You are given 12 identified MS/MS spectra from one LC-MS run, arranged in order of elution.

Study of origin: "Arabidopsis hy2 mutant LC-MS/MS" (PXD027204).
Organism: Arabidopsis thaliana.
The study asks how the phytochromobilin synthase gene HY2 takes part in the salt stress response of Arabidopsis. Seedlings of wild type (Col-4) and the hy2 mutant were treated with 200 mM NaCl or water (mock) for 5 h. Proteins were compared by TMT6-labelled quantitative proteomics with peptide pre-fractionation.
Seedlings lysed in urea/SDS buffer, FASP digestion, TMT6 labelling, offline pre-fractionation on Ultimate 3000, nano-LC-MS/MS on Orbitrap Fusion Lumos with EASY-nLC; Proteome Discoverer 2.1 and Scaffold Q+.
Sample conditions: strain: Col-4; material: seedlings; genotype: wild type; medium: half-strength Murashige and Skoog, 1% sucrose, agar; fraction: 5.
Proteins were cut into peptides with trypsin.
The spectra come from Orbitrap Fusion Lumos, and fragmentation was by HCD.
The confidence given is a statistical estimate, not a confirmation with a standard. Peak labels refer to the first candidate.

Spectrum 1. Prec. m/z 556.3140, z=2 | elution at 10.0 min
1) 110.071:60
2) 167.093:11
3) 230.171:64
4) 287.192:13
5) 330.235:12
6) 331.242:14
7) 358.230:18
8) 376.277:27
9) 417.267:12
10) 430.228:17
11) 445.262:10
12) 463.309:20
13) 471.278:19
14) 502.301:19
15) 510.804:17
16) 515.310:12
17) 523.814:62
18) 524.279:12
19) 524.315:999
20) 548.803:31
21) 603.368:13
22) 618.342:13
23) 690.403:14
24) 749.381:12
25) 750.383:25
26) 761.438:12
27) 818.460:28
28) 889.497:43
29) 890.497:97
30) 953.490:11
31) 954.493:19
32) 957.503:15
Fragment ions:
* 230.171 = intact tag
* 287.192 = b1
* 330.235 = a2
* 358.230 = b2
* 376.277 = y1
* 417.267 = a3
* 445.262 = b3
* 463.309 = y2
* 524.315 = p-CH4SO++
* 603.368 = y4-CH4SO
* 690.403 = y5-CH4SO
* 761.438 = y6-CH4SO
Best candidate: [TMT6plex]-GASGM[Oxidation]SK[TMT6plex]
Confidence: highly likely, 90%
Alternative assignments: none in contention
Modifications: a TMT 6/10/11-plex tag on the N-terminus, oxidation on M5 and a TMT 6/10/11-plex tag on K7; Precursor mass error: +2.3 ppm; Order taken from the database: G4-M5

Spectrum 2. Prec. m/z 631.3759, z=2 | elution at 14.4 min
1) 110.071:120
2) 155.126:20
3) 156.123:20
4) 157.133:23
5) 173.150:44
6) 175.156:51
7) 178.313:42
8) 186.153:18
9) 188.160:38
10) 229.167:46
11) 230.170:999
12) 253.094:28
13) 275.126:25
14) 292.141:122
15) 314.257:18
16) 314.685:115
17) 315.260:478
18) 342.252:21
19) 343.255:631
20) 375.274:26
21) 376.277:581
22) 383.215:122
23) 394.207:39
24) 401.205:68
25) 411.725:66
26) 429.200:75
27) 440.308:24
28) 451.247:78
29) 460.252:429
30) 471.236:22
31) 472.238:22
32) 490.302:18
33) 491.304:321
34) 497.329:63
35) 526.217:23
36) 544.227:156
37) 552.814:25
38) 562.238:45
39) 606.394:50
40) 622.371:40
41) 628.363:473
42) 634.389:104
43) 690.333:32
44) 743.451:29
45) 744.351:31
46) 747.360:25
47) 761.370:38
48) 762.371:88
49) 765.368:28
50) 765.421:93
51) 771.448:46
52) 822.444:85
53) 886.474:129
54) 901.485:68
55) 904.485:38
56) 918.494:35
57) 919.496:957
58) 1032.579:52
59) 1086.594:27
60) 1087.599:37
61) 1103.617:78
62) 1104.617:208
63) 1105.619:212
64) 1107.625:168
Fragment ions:
* 110.071 = immonium H
* 230.170 = intact tag
* 253.094 = int. HD
* 275.126 = int. HH
* 292.141 = int. PGH
* 315.260 = a1
* 343.255 = b1
* 376.277 = y1
* 383.215 = y4++
* 411.725 = y5++
* 429.200 = int. PGHH
* 440.308 = b2
* 451.247 = y6-H2O++
* 460.252 = y6++
* 491.304 = y2
* 497.329 = b3
* 544.227 = int. PGHHD
* 606.394 = a4
* 622.371 = p-H2O++
* 628.363 = y3
* 634.389 = b4
* 743.451 = a5
* 765.421 = y4
* 771.448 = b5
* 822.444 = y5
* 886.474 = b6
* 901.485 = y6-H2O
* 919.496 = y6
Best candidate: [TMT6plex]-LPGHHDK[TMT6plex]
Confidence: almost certain, 99%
Alternative assignments: none in contention
Modifications: a TMT 6/10/11-plex tag on the N-terminus and a TMT 6/10/11-plex tag on K7; Precursor mass error: +2.2 ppm; Organism: Arabidopsis thaliana; Order taken from the database: none

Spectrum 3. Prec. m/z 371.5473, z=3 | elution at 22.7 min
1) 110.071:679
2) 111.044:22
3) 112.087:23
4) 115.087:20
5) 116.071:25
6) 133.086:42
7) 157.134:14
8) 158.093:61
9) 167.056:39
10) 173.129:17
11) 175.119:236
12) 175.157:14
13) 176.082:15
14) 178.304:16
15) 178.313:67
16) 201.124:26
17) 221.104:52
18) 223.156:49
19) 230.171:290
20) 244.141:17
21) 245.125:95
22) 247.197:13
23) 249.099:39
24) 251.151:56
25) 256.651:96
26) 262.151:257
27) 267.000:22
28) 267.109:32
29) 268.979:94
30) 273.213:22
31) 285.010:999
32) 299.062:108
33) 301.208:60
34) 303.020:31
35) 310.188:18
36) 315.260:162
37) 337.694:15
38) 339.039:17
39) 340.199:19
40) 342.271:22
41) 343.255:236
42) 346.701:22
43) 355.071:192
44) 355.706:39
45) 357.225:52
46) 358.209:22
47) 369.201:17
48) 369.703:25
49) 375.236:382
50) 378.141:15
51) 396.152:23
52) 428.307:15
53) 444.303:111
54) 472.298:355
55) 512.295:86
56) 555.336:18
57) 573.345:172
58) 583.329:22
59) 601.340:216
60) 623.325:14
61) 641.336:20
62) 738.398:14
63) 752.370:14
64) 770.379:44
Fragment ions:
* 110.071 = immonium H
* 112.087 = immonium R-NH3
* 158.093 = y1-NH3
* 173.129 = int. LS-CO
* 175.119 = y1
* 201.124 = int. LS
* 223.156 = int. HL-CO
* 230.171 = intact tag
* 244.141 = y2-H2O
* 245.125 = y2-NH3
* 249.099 = int. EH-H2O
* 251.151 = int. HL
* 256.651 = y4++
* 262.151 = y2
* 267.109 = int. EH
* 315.260 = a1
* 343.255 = b1
* 357.225 = y3-H2O
* 358.209 = y3-NH3
* 369.703 = b4++
* 375.236 = y3
* 378.141 = int. EEH-H2O
* 396.152 = int. EEH
* 444.303 = a2
* 472.298 = b2
* 512.295 = y4
* 573.345 = a3
* 583.329 = b3-H2O
* 601.340 = b3
* 623.325 = y5-H2O
* 641.336 = y5
* 738.398 = b4
* 752.370 = y6-H2O
* 770.379 = y6
Best candidate: [TMT6plex]-IEEHLSR
Confidence: almost certain, 99%
Alternative assignments: none in contention
Modifications: a TMT 6/10/11-plex tag on the N-terminus; Precursor mass error: +1.1 ppm; Organism: Arabidopsis thaliana; Order taken from the database: none

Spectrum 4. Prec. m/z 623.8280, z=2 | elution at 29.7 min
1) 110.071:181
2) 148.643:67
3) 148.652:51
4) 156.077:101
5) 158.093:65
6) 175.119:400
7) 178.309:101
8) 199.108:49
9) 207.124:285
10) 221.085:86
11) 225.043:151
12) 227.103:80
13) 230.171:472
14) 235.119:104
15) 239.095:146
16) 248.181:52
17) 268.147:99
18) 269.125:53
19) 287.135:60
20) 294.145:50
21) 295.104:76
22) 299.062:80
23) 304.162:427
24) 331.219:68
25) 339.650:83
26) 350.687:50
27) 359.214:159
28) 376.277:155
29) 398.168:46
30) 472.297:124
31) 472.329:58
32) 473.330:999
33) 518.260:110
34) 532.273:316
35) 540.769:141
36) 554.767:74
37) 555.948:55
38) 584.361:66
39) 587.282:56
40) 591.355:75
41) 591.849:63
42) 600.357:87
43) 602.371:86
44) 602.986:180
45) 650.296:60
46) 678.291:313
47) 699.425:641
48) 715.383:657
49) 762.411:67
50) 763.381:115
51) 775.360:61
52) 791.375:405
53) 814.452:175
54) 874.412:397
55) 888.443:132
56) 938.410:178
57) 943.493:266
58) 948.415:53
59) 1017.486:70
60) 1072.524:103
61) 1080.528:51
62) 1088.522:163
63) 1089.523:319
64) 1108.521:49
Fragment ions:
* 158.093 = y1-NH3
* 175.119 = y1
* 230.171 = intact tag
* 287.135 = y2-NH3
* 304.162 = y2
* 331.219 = a1
* 359.214 = b1
* 472.297 = b2
* 532.273 = y4
* 600.357 = b3
* 715.383 = b4
* 775.360 = y6
* 814.452 = b5
* 888.443 = y7
* 943.493 = b6
Best candidate: [TMT6plex]-EIQDVEER
Confidence: almost certain, 99%
Alternative assignments: none in contention
Modifications: a TMT 6/10/11-plex tag on the N-terminus; Precursor mass error: +0.9 ppm; Order taken from the database: none
Looks chimeric with: [TMT6plex]-C[Carbamidomethyl]QC[Carbamidomethyl]LM[Oxidation]PHPEPK[TMT6plex]/3 at m/z 624.32, with y1 376.277, y2 473.330, b2 518.260, y3 602.371, b3 678.291, y4 699.425, b4 791.375, b5 938.410

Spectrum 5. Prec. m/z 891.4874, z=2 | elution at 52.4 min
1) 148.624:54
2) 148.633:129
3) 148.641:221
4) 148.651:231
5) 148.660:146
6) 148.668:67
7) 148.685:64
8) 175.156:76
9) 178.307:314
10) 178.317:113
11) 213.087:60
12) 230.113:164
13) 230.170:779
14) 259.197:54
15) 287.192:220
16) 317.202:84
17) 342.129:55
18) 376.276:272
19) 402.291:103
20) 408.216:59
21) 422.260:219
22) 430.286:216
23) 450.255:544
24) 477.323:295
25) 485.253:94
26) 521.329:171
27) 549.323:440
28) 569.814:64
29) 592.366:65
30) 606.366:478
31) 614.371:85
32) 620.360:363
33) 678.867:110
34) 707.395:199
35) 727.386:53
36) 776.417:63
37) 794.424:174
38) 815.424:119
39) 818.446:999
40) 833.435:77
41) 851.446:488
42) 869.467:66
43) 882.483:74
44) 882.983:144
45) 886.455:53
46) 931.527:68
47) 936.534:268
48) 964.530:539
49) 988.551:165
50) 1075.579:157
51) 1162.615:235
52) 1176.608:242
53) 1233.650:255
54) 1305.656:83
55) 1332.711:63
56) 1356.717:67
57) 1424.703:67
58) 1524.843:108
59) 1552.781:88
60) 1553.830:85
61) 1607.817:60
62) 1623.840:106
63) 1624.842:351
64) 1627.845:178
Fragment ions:
* 213.087 = int. PD
* 230.170 = intact tag
* 259.197 = a1
* 287.192 = b1
* 342.129 = int. PDE
* 376.276 = y1
* 422.260 = a2
* 450.255 = b2
* 477.323 = y2
* 521.329 = a3
* 549.323 = b3
* 592.366 = a4
* 606.366 = y3
* 620.360 = b4
* 707.395 = b5
* 776.417 = b6-H2O
* 794.424 = b6
* 818.446 = y5
* 833.435 = b7-H2O
* 851.446 = b7
* 882.483 = p-H2O++
* 882.983 = p-H2O++ isotope
* 931.527 = y6
* 936.534 = a8
* 964.530 = b8
* 988.551 = y7
* 1075.579 = y8
* 1162.615 = y9
* 1176.608 = b10
* 1233.650 = y10
* 1305.656 = b11
* 1332.711 = y11
Best candidate: [TMT6plex]-GYVASSGLPDETK[TMT6plex]
Confidence: almost certain, 99%
Alternative assignments: none in contention
Modifications: a TMT 6/10/11-plex tag on the N-terminus and a TMT 6/10/11-plex tag on K13; Precursor mass error: -0.6 ppm; Order taken from the database: P9-D10

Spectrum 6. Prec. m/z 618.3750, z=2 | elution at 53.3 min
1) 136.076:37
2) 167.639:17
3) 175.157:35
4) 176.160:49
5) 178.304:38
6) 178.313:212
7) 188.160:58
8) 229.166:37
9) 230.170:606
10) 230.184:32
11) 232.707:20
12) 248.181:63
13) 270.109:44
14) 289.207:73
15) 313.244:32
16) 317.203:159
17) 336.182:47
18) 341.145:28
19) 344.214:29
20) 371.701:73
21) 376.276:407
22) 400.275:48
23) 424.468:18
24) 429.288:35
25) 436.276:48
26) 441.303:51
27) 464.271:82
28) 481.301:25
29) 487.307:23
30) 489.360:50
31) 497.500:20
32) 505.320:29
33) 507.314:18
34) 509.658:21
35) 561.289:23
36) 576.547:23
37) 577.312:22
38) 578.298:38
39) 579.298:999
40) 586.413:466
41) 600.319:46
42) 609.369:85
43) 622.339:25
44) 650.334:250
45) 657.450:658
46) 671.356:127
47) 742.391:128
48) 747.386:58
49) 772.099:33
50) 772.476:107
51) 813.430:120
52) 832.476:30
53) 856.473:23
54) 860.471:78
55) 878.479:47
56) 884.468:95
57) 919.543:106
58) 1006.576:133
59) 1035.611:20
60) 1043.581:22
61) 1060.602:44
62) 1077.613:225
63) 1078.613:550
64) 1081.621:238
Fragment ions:
* 230.170 = intact tag
* 289.207 = a1
* 317.203 = b1
* 376.276 = y1
* 436.276 = a2
* 464.271 = b2
* 489.360 = y2
* 561.289 = b3-H2O
* 579.298 = b3
* 586.413 = y3
* 609.369 = p-H2O++
* 622.339 = a4
* 650.334 = b4
* 657.450 = y4
* 747.386 = b5
* 772.476 = y5
* 832.476 = a6
* 860.471 = b6
* 919.543 = y6
Best candidate: [TMT6plex]-SFDAPIK[TMT6plex]
Confidence: almost certain, 99%
Alternative assignments: none in contention
Modifications: a TMT 6/10/11-plex tag on the N-terminus and a TMT 6/10/11-plex tag on K7; Precursor mass error: +2.2 ppm; Order taken from the database: none

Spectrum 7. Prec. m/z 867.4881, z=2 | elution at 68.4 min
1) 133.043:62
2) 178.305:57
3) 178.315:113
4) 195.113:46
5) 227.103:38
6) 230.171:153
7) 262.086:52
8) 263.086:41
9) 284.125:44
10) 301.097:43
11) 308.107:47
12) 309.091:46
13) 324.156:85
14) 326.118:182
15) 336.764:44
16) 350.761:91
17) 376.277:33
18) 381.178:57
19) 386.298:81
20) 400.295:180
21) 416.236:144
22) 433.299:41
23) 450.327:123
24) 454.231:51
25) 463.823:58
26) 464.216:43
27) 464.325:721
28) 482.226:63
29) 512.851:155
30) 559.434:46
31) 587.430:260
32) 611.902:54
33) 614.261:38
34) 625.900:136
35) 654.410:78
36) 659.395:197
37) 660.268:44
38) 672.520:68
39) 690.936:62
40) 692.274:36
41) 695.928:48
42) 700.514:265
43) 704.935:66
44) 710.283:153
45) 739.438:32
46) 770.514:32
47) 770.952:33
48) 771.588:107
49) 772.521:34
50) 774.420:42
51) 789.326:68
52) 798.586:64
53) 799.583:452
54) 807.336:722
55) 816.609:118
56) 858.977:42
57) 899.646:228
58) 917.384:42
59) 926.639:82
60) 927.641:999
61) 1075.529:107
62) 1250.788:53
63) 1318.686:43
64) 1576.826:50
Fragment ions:
* 133.043 = immonium C(cam)
* 195.113 = int. PP
* 227.103 = int. PE
* 230.171 = intact tag
* 262.086 = int. TC[Carbamidomethyl]
* 284.125 = int. PEG
* 308.107 = y2-H2O
* 324.156 = int. PPE
* 326.118 = y2
* 381.178 = int. PPEG
* 482.226 = int. PPEGT
* 512.851 = b5++
* 559.434 = a1
* 587.430 = b1
* 625.900 = b7++
* 654.410 = b8++
* 672.520 = a2
* 692.274 = y6-H2O
* 695.928 = b9-H2O++
* 700.514 = b2
* 704.935 = b9++
* 710.283 = y6
* 771.588 = a3
* 789.326 = y7-H2O
* 799.583 = b3
* 807.336 = y7
* 858.977 = p-NH3++
* 899.646 = a4
* 917.384 = y8-H2O
* 927.641 = b4
* 1250.788 = b7
Best candidate: [TMT6plex]-K[TMT6plex]LVQPPEGTC[Carbamidomethyl]F
Confidence: almost certain, 99%
Alternative assignments: none in contention
Modifications: a TMT 6/10/11-plex tag on the N-terminus, a TMT 6/10/11-plex tag on K1 and carbamidomethylation on C10; Precursor mass error: +1.7 ppm; Order taken from the database: P6-E7, C10-F11

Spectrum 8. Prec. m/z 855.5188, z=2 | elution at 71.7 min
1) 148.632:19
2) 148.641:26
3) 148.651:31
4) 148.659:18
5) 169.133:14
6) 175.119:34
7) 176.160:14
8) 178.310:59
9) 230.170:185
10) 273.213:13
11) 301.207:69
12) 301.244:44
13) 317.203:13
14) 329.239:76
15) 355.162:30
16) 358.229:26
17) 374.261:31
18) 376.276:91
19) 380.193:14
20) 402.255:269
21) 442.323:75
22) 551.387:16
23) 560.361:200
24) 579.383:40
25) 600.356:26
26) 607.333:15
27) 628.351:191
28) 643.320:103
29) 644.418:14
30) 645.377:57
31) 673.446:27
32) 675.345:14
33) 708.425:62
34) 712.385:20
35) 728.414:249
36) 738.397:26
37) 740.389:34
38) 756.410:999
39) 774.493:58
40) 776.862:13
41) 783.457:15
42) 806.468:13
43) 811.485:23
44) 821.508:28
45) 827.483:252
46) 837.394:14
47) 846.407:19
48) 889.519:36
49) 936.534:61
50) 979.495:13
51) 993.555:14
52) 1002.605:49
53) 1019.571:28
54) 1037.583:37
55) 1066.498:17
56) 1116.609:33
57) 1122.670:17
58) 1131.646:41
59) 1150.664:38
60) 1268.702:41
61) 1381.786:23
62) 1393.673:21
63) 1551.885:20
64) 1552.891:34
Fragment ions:
* 230.170 = intact tag
* 301.244 = a1
* 329.239 = b1
* 376.276 = y1
* 380.193 = int. LHE
* 402.255 = b5-H2O++
* 442.323 = b2
* 551.387 = a3
* 560.361 = y3
* 579.383 = b3
* 673.446 = y4
* 708.425 = b4
* 774.493 = y5
* 821.508 = b5
* 889.519 = y6
* 936.534 = b6
* 1002.605 = y7
* 1019.571 = b7-H2O
* 1037.583 = b7
* 1122.670 = a8
* 1131.646 = y8
* 1150.664 = b8
* 1268.702 = y9
* 1381.786 = y10
Best candidate: [TMT6plex]-VLHELDTLPSK[TMT6plex]
Confidence: almost certain, 99%
Alternative assignments: none in contention
Modifications: a TMT 6/10/11-plex tag on the N-terminus and a TMT 6/10/11-plex tag on K11; Precursor mass error: +5.9 ppm; Order taken from the database: P9-S10

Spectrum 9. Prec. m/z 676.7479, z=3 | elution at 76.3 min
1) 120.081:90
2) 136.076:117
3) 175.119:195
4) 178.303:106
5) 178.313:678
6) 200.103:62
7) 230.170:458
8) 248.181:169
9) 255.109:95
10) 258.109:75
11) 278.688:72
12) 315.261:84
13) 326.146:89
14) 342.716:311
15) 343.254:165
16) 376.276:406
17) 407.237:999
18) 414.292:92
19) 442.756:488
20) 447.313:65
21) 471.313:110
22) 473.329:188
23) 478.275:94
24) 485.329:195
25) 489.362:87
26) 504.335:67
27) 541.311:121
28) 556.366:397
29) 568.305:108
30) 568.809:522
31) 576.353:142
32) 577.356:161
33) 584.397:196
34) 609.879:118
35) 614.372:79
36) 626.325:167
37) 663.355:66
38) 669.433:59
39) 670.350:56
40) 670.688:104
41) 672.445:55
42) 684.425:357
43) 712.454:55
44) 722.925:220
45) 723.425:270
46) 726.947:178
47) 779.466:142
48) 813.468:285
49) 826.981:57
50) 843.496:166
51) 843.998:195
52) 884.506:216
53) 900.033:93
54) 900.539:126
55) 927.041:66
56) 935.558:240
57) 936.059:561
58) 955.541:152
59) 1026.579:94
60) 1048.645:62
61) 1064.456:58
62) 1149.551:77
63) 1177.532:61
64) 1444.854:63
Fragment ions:
* 230.170 = intact tag
* 315.261 = a1
* 343.254 = b1
* 376.276 = y1
* 471.313 = b3
* 576.353 = y3
* 584.397 = b4
* 609.879 = y7++
* 669.433 = b9++
* 722.925 = y9++
* 723.425 = y9++ isotope
* 726.947 = b10++
* 779.466 = y10++
* 826.981 = b12++
* 843.496 = y12++
* 843.998 = y12++ isotope
* 1048.645 = y5
* 1444.854 = y9
Best candidate: [TMT6plex]-LGALPEGLK[TMT6plex]DAEK[TMT6plex]
Confidence: almost certain, 98%
Alternative assignments: none in contention
Modifications: a TMT 6/10/11-plex tag on the N-terminus, a TMT 6/10/11-plex tag on K9 and a TMT 6/10/11-plex tag on K13; Precursor mass error: -0.8 ppm; Order taken from the database: G2-A3, P5-E6, G7-L8, A11-E12

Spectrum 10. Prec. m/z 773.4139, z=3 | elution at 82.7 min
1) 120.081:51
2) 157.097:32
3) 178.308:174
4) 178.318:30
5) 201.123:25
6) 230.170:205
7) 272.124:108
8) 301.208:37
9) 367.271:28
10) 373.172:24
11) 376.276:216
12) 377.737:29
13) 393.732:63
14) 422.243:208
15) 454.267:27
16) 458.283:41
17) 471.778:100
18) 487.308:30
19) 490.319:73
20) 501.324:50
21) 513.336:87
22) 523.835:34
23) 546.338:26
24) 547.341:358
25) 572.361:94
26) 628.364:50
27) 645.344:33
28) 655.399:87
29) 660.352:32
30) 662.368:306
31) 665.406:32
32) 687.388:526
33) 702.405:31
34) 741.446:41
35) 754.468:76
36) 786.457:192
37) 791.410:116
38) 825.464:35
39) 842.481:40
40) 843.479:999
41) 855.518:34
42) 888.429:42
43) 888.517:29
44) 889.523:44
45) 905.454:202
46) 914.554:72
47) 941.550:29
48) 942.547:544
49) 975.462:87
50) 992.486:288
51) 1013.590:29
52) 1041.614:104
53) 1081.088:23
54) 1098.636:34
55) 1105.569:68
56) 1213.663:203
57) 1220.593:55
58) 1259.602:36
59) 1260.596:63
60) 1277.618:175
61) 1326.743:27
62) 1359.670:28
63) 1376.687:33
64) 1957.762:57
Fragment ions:
* 157.097 = int. VG
* 201.123 = int. SL
* 230.170 = intact tag
* 272.124 = int. DVG
* 301.208 = b1
* 373.172 = int. GDLS
* 376.276 = y1
* 490.319 = y2
* 501.324 = b3
* 547.341 = y3
* 572.361 = b4
* 645.344 = y4-NH3
* 662.368 = y4
* 687.388 = b5
* 786.457 = b6
* 791.410 = y5
* 825.464 = b7-H2O
* 843.479 = b7
* 888.429 = y6-NH3
* 905.454 = y6
* 914.554 = a8
* 942.547 = b8
* 975.462 = y7-NH3
* 992.486 = y7
* 1041.614 = b9
* 1098.636 = b10
* 1105.569 = y8
* 1213.663 = b11
* 1220.593 = y9
* 1259.602 = y10-H2O
* 1260.596 = y10-NH3
* 1277.618 = y10
* 1326.743 = b12
* 1359.670 = y11-NH3
* 1376.687 = y11
Best candidate: [TMT6plex]-ASLADVGVVGDLSNEDGNK[TMT6plex]
Confidence: almost certain, 99%
Alternative assignments: none in contention
Modifications: a TMT 6/10/11-plex tag on the N-terminus and a TMT 6/10/11-plex tag on K19; Precursor mass error: +1.4 ppm; Order taken from the database: S2-L3
Looks chimeric with: [TMT6plex]-AVSPAVTSATNSLFLDHK[TMT6plex]/3 at m/z 772.77, with b3 487.308, y2 513.336, y3 628.364, b5 655.399, y4 741.446, b6 754.468, b7 855.518, y5 888.517, b9 1013.590

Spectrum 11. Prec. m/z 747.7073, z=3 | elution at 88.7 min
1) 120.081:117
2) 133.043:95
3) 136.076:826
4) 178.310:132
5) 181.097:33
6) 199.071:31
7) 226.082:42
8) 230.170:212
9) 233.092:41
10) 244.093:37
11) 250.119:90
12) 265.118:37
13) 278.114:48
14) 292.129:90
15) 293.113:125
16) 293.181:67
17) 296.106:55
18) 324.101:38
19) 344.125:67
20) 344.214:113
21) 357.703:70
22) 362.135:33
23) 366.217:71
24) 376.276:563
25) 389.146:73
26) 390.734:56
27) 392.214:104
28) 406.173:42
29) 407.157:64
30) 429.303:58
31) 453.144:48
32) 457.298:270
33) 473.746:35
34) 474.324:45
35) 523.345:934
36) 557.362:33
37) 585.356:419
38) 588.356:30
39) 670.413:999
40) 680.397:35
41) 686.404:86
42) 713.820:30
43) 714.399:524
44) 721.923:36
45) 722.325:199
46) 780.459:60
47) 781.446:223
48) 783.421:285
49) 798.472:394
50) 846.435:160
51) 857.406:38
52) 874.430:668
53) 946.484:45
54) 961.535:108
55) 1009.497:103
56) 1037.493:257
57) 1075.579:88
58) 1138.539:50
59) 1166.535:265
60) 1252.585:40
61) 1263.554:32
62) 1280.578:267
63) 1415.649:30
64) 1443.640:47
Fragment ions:
* 120.081 = immonium F
* 133.043 = immonium C(cam)
* 136.076 = immonium Y
* 226.082 = int. EN-H2O
* 230.170 = intact tag
* 244.093 = int. EN
* 250.119 = int. NY-CO
* 265.118 = int. YE-CO
* 278.114 = int. NY
* 292.129 = int. YQ
* 293.113 = int. YE
* 296.106 = int. C[Carbamidomethyl]Y-CO
* 324.101 = int. C[Carbamidomethyl]Y
* 344.214 = b1
* 376.276 = y1
* 389.146 = int. YEN-H2O
* 406.173 = int. NYQ
* 407.157 = int. YEN
* 429.303 = a2
* 453.144 = int. EC[Carbamidomethyl]Y
* 457.298 = b2
* 523.345 = y2
* 557.362 = a3
* 585.356 = b3
* 670.413 = y3
* 686.404 = a4
* 714.399 = b4
* 780.459 = y4-H2O
* 781.446 = y4-NH3
* 798.472 = y4
* 846.435 = a5
* 857.406 = b5-NH3
* 874.430 = b5
* 961.535 = y5
* 1009.497 = a6
* 1037.493 = b6
* 1075.579 = y6
* 1138.539 = a7
* 1166.535 = b7
* 1252.585 = a8
* 1263.554 = b8-NH3
* 1280.578 = b8
* 1415.649 = a9
* 1443.640 = b9
Best candidate: [TMT6plex]-NIQEC[Carbamidomethyl]YENYQFFK[TMT6plex]
Confidence: almost certain, 99%
Alternative assignments: none in contention
Modifications: a TMT 6/10/11-plex tag on the N-terminus, carbamidomethylation on C5 and a TMT 6/10/11-plex tag on K13; Precursor mass error: +1.0 ppm; Order taken from the database: none

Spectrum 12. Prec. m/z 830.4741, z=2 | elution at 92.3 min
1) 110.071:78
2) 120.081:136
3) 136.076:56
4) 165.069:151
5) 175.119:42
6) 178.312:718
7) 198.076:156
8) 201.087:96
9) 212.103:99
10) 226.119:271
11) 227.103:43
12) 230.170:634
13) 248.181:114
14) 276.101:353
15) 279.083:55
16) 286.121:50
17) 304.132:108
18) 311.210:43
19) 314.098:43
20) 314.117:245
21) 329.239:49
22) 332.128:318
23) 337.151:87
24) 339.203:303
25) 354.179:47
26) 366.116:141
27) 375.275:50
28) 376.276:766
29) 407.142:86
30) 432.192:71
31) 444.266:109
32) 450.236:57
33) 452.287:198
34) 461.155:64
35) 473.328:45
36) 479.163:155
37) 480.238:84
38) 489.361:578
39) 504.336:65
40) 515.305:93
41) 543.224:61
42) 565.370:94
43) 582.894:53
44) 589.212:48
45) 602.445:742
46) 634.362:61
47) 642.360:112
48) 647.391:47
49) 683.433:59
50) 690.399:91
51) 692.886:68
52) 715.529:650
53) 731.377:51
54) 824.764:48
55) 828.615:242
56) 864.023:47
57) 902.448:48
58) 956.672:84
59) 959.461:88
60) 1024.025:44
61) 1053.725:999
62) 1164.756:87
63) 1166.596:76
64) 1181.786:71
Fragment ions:
* 201.087 = b2
* 226.119 = int. QP
* 230.170 = intact tag
* 276.101 = int. M[Oxidation]Q
* 279.083 = int. MM[Oxidation]
* 304.132 = a3
* 314.117 = b3-H2O
* 332.128 = b3
* 339.203 = int. PQI
* 354.179 = int. QPQ
* 366.116 = int. SMM[Oxidation]
* 376.276 = y1
* 407.142 = int. MM[Oxidation]Q
* 452.287 = int. PQII
* 461.155 = b4-H2O
* 479.163 = b4
* 489.361 = y2
* 543.224 = b5-CH4SO
* 565.370 = int. PQIIL
* 589.212 = b5-H2O
* 602.445 = y3
* 715.529 = y4
* 828.615 = y5
* 956.672 = y6
* 1053.725 = y7
* 1164.756 = y8-NH3
* 1181.786 = y8
Best candidate: [Acetyl]-ASMM[Oxidation]QPQIILLK[TMT6plex]
Confidence: almost certain, 99%
Alternative assignments: none in contention
Modifications: acetylation on the N-terminus, oxidation on M4 and a TMT 6/10/11-plex tag on K12; Precursor mass error: +2.1 ppm; Organism: Arabidopsis thaliana; Order taken from the database: A1-S2